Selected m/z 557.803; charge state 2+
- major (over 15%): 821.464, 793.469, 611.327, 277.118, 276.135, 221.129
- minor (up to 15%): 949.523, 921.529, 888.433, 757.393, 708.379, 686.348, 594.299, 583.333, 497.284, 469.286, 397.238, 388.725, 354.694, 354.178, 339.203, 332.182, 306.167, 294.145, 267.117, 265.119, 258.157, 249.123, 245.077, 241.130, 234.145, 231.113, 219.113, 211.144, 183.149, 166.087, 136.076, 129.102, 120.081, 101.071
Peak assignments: 101.07 -> Q immonium | 120.08 -> F immonium | 166.09 -> y1 | 183.15 -> int. PI-CO | 211.14 -> int. PI | 241.13 -> b2-NH3 | 258.16 -> b2 | 276.14 -> y2-H2O | 277.12 -> y2-NH3 | 294.15 -> y2 | 306.17 -> b6²⁺ | 339.20 -> int. PIQ | 354.18 -> int. PAAN | 354.69 -> b7²⁺ | 469.29 -> a5 | 497.28 -> b5 | 583.33 -> a6 | 594.30 -> b6-NH3 | 611.33 -> b6 | 708.38 -> b7 | 793.47 -> a8 | 821.46 -> b8 | 921.53 -> a9 | 949.52 -> b9
Proposed peptide: TRPAANPIQF
Posterior probability: 99%
Chemical formula: C50H79N15O14; Calculated mass: 1113.5931 Da; Backbone bonds with an ion: 6 of 9; Protein's organism: Homo sapiens; Precursor neutral mass: 1113.591 Da; Cleavage: one end was not made by the enzyme

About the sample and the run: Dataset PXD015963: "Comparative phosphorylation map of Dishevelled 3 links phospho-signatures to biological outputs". Source organism: Homo sapiens. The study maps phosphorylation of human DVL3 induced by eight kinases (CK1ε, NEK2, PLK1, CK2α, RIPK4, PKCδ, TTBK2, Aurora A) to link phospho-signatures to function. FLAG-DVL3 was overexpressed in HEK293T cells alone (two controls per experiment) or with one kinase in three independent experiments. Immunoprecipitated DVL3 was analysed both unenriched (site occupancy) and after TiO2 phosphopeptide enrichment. Sample conditions: strain: HEK293T; material: cells, anti-FLAG immunoprecipitate (DVL3 gel band); genotype: FLAG-DVL3 overexpression; treatment: NEK2 co-expression; extract: unenriched digest. Digestion protease: trypsin. The instrument was LTQ Orbitrap Elite, and the fragmentation method was HCD.